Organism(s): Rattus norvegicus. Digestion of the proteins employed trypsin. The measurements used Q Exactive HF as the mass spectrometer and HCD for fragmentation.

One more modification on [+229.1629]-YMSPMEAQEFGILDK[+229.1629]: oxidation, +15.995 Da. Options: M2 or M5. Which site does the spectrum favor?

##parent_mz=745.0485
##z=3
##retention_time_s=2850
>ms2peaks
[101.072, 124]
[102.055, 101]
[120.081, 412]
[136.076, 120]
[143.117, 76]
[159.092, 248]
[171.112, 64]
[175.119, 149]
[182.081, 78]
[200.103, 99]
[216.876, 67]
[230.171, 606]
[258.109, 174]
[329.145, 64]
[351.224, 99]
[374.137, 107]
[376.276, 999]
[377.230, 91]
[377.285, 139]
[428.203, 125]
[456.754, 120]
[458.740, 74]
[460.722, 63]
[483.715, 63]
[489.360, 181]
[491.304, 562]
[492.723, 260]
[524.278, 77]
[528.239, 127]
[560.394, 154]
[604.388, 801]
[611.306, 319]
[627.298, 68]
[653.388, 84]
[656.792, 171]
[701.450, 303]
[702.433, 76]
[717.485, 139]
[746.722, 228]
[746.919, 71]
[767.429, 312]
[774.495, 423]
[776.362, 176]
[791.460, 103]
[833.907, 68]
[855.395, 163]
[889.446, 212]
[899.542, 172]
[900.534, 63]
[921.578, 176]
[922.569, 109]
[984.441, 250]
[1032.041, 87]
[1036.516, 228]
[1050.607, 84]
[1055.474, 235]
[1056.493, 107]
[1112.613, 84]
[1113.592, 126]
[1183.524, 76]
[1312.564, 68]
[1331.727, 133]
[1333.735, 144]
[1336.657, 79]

Modification at M5 explains b2 at 524.278 and b3 at 611.306; modification at M2 does not. Result: site M5, [+229.1629]-YMSPM[+15.9949]EAQEFGILDK[+229.1629].

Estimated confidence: 0.98
Fragment assignments: 101.072 -> immonium Q, 102.055 -> immonium E, 120.081 -> immonium F, 136.076 -> immonium Y, 143.117 -> int(GI-CO), 171.112 -> int(GI), 200.103 -> int(AQ), 230.171 -> tag ion, 258.109 -> int(QE), 329.145 -> int(EAQ), 374.137 -> int(PM[+15.9949]E), 376.276 -> y1, 491.304 -> y2, 524.278 -> b2, 604.388 -> y3, 611.306 -> b3, 774.495 -> y5, 855.395 -> b5, 984.441 -> b6, 1050.607 -> y7, 1055.474 -> b7, 1183.524 -> b8, 1312.564 -> b9